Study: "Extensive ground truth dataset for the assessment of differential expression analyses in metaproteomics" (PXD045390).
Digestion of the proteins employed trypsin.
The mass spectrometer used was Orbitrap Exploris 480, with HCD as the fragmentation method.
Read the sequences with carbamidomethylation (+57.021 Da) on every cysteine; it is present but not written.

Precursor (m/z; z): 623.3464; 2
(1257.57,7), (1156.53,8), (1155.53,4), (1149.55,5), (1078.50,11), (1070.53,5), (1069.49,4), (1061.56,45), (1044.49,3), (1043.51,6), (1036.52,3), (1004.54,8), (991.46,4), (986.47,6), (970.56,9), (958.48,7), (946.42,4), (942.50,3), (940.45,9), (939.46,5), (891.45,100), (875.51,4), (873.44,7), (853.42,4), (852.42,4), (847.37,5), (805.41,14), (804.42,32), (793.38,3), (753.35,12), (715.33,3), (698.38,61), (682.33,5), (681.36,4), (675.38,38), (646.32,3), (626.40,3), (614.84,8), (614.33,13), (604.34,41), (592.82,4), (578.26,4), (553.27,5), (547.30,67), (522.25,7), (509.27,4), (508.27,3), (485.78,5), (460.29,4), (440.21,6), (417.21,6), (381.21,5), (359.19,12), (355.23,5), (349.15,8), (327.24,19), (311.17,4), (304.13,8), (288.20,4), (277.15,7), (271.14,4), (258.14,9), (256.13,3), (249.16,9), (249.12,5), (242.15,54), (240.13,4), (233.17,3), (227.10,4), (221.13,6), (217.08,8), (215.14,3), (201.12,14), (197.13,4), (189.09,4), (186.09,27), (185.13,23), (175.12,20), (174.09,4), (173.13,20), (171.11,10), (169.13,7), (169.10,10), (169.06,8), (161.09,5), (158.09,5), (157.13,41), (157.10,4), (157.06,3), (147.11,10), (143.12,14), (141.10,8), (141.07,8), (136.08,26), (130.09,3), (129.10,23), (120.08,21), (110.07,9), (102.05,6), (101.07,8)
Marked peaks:
mz,ion
175.12,y1
288.20,y2
460.29,y4
604.34,y6
675.38,y7
804.42,y8
891.45,y9
1004.54,y10
1061.56,y11
185.13,b2
242.15,b3
355.23,b4
958.48,b11
158.09,y1-17
873.44,y9-18
681.36,b8-18
157.13,a2
327.24,a4
614.33,parent-18^2
240.13,internal GLS-18
258.14,internal GLS
102.05,immonium E
Peptide: ALGLSEAGSATIR, 99%
Modifications: none
Calculated monoisotopic mass: 1244.6725 Da
Precursor mass error: +4.6 ppm
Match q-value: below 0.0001
Measured neutral mass: 1244.678 Da
Apparently also in the isolation window: ANYLFTSESVAEGHPDK (3+, m/z 622.30): y1 147.11, b2 186.09, b3 349.15, y3 359.19, y5 553.27, y7 753.35, y8 852.42, y11 1155.53